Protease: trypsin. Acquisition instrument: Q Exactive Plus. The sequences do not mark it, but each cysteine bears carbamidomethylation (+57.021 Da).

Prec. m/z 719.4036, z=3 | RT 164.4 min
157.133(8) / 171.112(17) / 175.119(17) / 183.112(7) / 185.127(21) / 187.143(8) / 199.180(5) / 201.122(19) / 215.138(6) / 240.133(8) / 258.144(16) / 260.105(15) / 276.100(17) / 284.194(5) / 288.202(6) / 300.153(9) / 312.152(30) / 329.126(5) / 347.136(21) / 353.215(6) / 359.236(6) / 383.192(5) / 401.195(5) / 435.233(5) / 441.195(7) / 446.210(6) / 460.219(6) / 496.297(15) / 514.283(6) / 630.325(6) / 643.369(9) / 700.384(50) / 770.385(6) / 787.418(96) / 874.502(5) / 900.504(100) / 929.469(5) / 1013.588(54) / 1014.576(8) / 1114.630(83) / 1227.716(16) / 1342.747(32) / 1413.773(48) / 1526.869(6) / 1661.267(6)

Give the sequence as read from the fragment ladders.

The neutral mass calculated from the precursor m/z 719.4036 and charge 3+ is 2155.189 Da.

In the y series, reading runs from the C-terminus and begins at water plus a proton (19.018):
y1 175.119: +156.101 = R
y2 288.202: +113.083 = L/I
y3 359.236: +71.034 = A
y4 496.297: +137.061 = H
y5 643.369: +147.072 = F
y6 700.384: +57.015 = G
y7 787.418: +87.034 = S
y8 900.504: +113.086 = L/I
y9 1013.588: +113.084 = L/I
y10 1114.630: +101.042 = T
y11 1227.716: +113.086 = L/I
y12 1342.747: +115.031 = D
y13 1413.773: +71.026 = A
y14 1526.869: +113.096 = L/I
Subtract the last y ion from the whole peptide (MH+): 629.33 = an open gap

We read the b series from the N-terminus, starting from a proton (1.007):
b2 171.112: +170.105 = a gap that fits A + V, or G + L/I (order open)
b3 284.194: +113.082 = L/I
b ion 630.325: +346.131 = an open gap
b ion 929.469: +299.144 = a gap that fits L/I + W (order open)

That gives <gap 170.105>L<gap 346.131>LADLTLLSGFHALR; these steps do not settle the rest. I and L are not distinguished.

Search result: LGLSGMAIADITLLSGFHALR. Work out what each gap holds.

170.105 = LG (calculated 170.106)
346.131 = SGMA (calculated 346.131)
Whole peptide: calculated 2155.182 Da, measured 2155.189.

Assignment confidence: 99%
Ions assigned: y8 900.504, y7 787.418, y10 1114.630, y9 1013.588, y6 700.384, y13 1413.773, y12 1342.747, SGMA internal 347.136, AI internal 185.127, LS internal 201.122, SGM internal 276.100, b2 171.112, y1 175.119, y11 1227.716, GLS internal 258.144, y4 496.297, GMA internal 260.105, y5 643.369, IAD internal 300.153, AI-CO internal 157.133, GLS-H2O internal 240.133, IT-CO internal 187.143, LS-H2O internal 183.112, IT internal 215.138, y14 1526.869, y2 288.202, b4-H2O 353.215, y7-NH3 770.385, y3 359.236, b7 630.325, b3 284.194, b10 929.469